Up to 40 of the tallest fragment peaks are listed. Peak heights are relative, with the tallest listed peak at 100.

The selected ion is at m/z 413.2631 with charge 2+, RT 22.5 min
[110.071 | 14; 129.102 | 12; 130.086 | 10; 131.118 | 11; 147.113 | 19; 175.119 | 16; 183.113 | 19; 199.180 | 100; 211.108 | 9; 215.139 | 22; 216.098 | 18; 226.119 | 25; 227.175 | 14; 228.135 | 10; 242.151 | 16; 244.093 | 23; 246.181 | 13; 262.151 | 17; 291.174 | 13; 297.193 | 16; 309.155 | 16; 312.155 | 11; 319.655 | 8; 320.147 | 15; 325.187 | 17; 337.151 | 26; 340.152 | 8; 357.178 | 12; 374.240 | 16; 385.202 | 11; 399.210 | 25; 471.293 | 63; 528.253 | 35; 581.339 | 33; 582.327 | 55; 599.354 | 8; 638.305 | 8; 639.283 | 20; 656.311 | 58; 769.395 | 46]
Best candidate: LIQPGAVK
Estimated confidence: 99%
Runners-up: none found
PTMs: none; Formula: C38H68N10O10; Explained intensity: 41%; Bond coverage: 5 of 7; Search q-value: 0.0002; Precursor neutral mass: 824.512 Da; Order taken from the database: G5-A6
Matched peaks: 147.113 [y1]; 246.181 [y2]; 374.240 [y4]; 471.293 [y5]; 599.354 [y6]; 227.175 [b2]; 129.102 [y1-18]; 130.086 [y1-17]; 582.327 [y6-17]; 199.180 [a2]; 226.119 [internal PGA]; 228.135 [internal GAV]; 325.187 [internal PGAV]

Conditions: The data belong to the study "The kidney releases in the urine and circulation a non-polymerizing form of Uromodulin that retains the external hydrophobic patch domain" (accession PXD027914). Sample species: Homo sapiens. Experimental condition: material: urine; method: Orbitrap Exploris 480, FAIMS 3 compensation voltages, 180 min gradient. Protease used: trypsin. Frag. method: HCD.